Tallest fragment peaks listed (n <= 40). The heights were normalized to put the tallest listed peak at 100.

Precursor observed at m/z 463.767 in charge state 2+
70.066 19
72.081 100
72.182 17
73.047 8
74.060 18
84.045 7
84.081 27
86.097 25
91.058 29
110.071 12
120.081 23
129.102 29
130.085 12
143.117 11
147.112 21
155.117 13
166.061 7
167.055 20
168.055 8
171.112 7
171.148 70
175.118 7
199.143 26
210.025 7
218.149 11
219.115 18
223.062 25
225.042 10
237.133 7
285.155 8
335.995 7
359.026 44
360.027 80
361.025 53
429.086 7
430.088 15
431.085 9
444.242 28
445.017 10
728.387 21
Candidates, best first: {"VVAVNPEAK": "confident"}
Modified residues: none | Calculated monoisotopic mass: 925.5233 Da | Explained intensity: 43% | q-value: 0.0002 | Source protein: HEAT repeat domain-containing protein (NITMOv2_4495, A0A0K2GJ17) | Position in protein: 30-38 | Species: Nitrospira moscoviensis | Measured neutral mass: 925.519 Da | Stretches of unproven order: A3-N5, P6-E7
Assigned peaks: 147.112 (y1) | 218.149 (y2) | 444.242 (y4) | 728.387 (y7) | 199.143 (b2) | 129.102 (y1-H2O) | 130.085 (y1-NH3) | 171.148 (a2) | 285.155 (int AVN) | 70.066 (imm. P) | 72.081 (imm. V) | 84.045 (imm. E-H2O) | 84.081 (imm. K-NH3)

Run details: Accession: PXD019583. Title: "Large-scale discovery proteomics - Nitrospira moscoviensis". In terms of species, the sample is from Nitrospira moscoviensis. The proteins underwent trypsin digestion. MS used: Q Exactive.